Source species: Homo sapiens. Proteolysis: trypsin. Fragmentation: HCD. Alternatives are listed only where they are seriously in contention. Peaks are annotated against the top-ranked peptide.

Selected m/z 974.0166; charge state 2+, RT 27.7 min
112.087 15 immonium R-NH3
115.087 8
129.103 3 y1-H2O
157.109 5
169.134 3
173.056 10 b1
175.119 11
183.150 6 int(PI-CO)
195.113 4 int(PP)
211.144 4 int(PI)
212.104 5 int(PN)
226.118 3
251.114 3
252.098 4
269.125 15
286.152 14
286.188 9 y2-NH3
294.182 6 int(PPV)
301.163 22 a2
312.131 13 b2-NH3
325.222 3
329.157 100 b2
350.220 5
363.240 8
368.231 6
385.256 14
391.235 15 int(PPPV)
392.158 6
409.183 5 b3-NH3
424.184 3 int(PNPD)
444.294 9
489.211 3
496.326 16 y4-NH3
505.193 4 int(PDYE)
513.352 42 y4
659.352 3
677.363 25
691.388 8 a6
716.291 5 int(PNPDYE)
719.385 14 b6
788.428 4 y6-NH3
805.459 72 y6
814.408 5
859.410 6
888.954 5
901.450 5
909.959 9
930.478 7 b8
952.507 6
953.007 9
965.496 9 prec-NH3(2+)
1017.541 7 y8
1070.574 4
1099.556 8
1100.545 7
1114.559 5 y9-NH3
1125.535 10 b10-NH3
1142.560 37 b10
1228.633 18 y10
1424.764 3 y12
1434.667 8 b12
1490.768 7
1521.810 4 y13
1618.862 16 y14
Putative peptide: [+43.0058]-ERPPPVPNPDYEPIRK 99%
Modified residues: carbamylation on the N-terminus | Chemical formula: C87H135N25O26 | Precursor error: +9.1 ppm | Protein match: T-cell surface glycoprotein CD3 epsilon chain (CD3E, P07766) | Protein positions: 178-193 | Organism: Homo sapiens | Observed mass: 1946.019 Da | Residues whose order the peaks leave open: P5-V6, P7-N8, P9-D10, Y11-E12, P13-K16